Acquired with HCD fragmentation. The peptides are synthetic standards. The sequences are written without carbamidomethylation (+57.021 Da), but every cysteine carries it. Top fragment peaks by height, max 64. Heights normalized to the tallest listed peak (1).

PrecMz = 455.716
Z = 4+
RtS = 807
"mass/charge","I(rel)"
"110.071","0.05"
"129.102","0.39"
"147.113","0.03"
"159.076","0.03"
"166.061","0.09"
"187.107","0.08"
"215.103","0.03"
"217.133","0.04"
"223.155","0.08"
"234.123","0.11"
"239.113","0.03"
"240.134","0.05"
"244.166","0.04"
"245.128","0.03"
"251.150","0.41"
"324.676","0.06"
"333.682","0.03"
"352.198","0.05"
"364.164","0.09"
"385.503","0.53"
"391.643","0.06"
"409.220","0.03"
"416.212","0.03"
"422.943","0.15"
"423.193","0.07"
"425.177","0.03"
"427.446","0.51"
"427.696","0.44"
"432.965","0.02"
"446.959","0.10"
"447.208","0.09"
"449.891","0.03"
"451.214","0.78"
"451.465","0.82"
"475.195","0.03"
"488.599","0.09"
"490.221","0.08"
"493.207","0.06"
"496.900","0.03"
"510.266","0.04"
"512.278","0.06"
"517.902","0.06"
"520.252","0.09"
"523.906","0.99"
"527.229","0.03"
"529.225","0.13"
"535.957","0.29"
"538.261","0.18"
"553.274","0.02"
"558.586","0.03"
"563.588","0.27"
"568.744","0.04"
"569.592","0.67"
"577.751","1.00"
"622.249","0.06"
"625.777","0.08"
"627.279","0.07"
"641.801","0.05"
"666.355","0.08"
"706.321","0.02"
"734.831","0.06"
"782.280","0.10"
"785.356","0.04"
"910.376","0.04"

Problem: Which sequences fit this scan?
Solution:
#1 LHTGEKPFKCEECGK - 99%

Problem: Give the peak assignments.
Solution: y1 at 147.113, y3 at 364.164, y4 at 493.207, y5 at 622.249, y6 at 782.280, y6^2+ at 391.643, y7 at 910.376, y8^2+ at 529.225, y9^2+ at 577.751, y9^3+ at 385.503, y10^2+ at 641.801, y11^2+ at 706.321, y12^2+ at 734.831, y12^3+ at 490.221, y13^2+ at 785.356, y13^3+ at 523.906, y14^3+ at 569.592, y14^4+ at 427.446, b2 at 251.150, b3 at 352.198, b4 at 409.220, b5 at 538.261, b6 at 666.355, b6^2+ at 333.682, b14^3+ at 558.586, y1-18 at 129.102, y2-17 at 187.107, y4-18 at 475.195, y9-18^2+ at 568.744, b5-18 at 520.252, b6-18^2+ at 324.676, a2 at 223.155, a5 at 510.266, parent-18^4+ at 451.214, parent-17^4+ at 451.465, int TG at 159.076, int PF-28 at 217.133, int HT at 239.113, int PF at 245.128, int TGEK at 416.212, int HTGE at 425.177, Imm-H at 110.071, y14^4+ isotope at 427.696